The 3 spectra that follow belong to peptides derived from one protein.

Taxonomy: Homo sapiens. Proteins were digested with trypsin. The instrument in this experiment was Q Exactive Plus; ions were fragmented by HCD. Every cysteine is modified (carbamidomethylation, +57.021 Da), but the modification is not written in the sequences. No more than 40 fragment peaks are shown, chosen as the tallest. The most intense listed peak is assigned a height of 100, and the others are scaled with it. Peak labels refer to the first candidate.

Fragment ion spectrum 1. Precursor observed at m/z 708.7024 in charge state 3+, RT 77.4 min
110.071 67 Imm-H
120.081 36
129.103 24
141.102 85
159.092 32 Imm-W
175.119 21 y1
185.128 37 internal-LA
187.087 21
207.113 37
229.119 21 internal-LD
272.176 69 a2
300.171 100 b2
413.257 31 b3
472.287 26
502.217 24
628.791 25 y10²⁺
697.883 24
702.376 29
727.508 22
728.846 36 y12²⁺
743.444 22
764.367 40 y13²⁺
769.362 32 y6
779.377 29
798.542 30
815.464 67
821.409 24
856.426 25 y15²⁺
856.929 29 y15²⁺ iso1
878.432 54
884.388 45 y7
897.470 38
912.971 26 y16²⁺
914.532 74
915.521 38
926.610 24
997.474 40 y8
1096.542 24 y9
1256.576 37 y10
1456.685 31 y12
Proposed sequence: LWLALASLCVLDQDHVDR
Match probability: 99%

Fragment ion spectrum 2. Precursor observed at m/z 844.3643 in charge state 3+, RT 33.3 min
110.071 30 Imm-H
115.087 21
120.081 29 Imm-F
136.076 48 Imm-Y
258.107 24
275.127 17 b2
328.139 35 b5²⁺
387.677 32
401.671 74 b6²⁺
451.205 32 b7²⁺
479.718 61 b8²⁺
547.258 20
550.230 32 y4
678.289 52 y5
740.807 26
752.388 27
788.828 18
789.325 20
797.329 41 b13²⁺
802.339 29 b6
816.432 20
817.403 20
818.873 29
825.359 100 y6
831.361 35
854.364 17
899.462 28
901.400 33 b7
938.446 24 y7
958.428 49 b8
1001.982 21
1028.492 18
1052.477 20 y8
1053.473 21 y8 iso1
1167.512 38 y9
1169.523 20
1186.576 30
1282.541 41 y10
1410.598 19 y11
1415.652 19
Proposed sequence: HHHENFVGYQDDNLFQDEMR
Match probability: 99%

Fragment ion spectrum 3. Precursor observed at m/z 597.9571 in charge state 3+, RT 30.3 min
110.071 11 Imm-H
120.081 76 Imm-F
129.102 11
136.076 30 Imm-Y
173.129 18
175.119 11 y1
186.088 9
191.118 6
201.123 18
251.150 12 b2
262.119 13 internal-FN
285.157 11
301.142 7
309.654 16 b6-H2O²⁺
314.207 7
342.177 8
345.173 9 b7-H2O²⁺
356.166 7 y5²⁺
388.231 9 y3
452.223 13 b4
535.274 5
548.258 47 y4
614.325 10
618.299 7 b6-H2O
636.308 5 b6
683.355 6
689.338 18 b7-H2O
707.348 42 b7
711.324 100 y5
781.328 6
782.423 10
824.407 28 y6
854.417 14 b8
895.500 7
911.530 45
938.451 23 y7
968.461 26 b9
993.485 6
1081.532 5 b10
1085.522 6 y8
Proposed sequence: LHSNPSAFNIYCNVR
Match probability: 99%

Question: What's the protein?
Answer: E3 ubiquitin-protein ligase MYCBP2 (MYCBP2, O75592).